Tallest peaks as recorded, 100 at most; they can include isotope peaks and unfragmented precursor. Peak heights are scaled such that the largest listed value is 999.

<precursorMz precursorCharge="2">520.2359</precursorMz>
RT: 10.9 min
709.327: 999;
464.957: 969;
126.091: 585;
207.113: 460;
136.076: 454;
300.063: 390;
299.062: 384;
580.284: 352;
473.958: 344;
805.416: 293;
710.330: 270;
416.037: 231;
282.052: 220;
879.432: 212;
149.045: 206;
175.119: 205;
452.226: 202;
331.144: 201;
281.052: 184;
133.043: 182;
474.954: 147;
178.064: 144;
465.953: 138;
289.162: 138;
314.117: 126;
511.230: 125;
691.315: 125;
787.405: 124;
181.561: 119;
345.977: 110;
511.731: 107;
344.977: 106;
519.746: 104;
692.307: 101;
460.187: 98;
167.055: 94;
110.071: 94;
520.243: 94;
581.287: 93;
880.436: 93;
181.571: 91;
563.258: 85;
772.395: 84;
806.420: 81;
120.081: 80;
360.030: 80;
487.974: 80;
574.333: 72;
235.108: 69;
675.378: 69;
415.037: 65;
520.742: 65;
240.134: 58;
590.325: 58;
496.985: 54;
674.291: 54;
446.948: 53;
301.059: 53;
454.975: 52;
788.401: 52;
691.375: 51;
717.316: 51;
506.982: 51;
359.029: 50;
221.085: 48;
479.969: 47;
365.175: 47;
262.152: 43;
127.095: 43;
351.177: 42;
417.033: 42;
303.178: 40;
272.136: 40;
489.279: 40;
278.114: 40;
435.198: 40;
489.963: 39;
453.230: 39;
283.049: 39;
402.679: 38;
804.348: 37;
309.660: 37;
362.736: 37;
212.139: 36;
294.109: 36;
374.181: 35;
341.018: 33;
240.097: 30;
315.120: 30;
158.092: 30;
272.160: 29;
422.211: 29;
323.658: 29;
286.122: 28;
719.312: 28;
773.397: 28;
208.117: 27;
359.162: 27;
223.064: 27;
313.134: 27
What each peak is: imm. K(ac)-NH3 (126.091) | imm. K(ac)-NH3 M+1 (127.095) | a1 (133.043) | imm. Y (136.076) | y1-NH3 (158.092) | y1 (175.119) | y2-NH3 (272.136) | y2 (289.162) | b2-H2O (313.134) | b2-NH3 (314.117) | b2-NH3 M+1 (315.120) | b2 (331.144) | y3-NH3 (435.198) | y3 (452.226) | y3 M+1 (453.230) | b3 (460.187) | precursor-H2O^2+ (511.230) | precursor-H2O^2+ M+1 (511.731) | y4-NH3 (563.258) | y4 (580.284) | y4 M+1 (581.287) | y5-H2O (691.315) | y5-NH3 (692.307) | y5 (709.327) | y5 M+1 (710.330) | y6 (879.432) | y6 M+1 (880.436)
Interpretation: C[Carbamidomethyl]K[Acetyl]EQYNR
Confidence: near certain, 99%
Monoisotopic mass: 1038.4553 Da | Precursor error: +1.9 ppm | Bonds covered: 6 of 6 | From protein: Exosome complex component MTR3 (MTR3, P48240) | Location: 230-236

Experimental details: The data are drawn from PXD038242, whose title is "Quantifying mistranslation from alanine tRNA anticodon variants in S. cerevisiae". The material is from Saccharomyces cerevisiae. Sample conditions: material: cells; medium: medium lacking leucine and uracil. The proteins were cleaved with trypsin. Tandem mass spectra were obtained on Orbitrap Eclipse by means of HCD fragmentation.